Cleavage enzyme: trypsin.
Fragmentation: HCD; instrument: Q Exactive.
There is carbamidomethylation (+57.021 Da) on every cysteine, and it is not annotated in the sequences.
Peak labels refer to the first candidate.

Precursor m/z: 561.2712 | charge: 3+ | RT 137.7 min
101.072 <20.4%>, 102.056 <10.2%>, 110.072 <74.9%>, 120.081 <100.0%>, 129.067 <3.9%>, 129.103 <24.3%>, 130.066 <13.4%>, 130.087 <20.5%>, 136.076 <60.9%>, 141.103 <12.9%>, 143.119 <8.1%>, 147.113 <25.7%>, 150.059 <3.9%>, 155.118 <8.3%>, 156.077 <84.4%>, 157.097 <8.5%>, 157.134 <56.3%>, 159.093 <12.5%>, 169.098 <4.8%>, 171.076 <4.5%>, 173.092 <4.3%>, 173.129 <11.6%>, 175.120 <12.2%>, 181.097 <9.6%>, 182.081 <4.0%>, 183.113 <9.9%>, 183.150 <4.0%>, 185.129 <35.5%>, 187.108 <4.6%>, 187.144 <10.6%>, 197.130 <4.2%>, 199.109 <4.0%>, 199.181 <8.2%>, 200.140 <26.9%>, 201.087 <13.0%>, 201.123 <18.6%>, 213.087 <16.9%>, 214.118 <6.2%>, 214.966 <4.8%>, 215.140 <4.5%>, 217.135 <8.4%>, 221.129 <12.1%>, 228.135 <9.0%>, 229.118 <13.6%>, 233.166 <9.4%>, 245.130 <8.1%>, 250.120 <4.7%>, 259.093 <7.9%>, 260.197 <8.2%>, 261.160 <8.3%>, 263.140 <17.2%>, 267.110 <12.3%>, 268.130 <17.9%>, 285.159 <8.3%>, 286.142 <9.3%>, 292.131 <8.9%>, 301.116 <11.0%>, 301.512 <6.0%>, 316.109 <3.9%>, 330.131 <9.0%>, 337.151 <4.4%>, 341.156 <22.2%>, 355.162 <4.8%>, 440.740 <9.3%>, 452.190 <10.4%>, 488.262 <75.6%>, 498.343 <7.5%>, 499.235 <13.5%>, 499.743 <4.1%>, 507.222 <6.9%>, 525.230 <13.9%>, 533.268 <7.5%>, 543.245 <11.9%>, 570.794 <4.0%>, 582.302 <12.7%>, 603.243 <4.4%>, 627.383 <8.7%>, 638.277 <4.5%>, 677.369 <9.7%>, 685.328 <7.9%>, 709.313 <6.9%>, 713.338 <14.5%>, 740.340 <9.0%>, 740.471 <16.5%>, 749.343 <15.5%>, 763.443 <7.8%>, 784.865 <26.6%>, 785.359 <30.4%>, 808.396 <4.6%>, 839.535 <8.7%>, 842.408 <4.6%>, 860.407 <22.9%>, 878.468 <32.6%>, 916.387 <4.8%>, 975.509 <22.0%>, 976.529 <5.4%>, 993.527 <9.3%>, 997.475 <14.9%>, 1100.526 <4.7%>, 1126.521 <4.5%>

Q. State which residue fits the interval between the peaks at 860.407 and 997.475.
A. Between the peaks lies a gap of 137.068, matching histidine (H), for which the residue mass is 137.059.

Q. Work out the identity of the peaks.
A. [(156.077, "y(1) +H"), (341.156, "y(3) +GQ"), (582.302, "y(5) +LQ"), (713.338, "y(6) +M"), (860.407, "y(7) +F"), (997.475, "y(8) +H"), (499.235, "y(8) 2+"), (1126.521, "y(9) +E"), (749.343, "y(12) 2+ +EEL"), (784.865, "y(13) 2+ +A"), (185.129, "b(2) +IA"), (685.328, "b(6)"), (1100.526, "b(9) +HFM"), (267.110, "y(2)-NH3"), (452.190, "y(4)-NH3"), (740.340, "y(12)-H2O 2+"), (157.134, "a(2)"), (330.131, "internal AEE"), (101.072, "immonium Q"), (102.056, "immonium E"), (110.072, "immonium H"), (120.081, "immonium F"), (785.359, "y(13) 2+ 13C")]

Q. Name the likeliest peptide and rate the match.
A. IAEELEHFMLQGQH
Estimated confidence: near certain

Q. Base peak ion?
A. m/z 120.081 represents immonium F, namely the immonium ion of phenylalanine.

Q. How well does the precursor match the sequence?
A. Theoretical m/z 561.2716; mass error -0.7 ppm.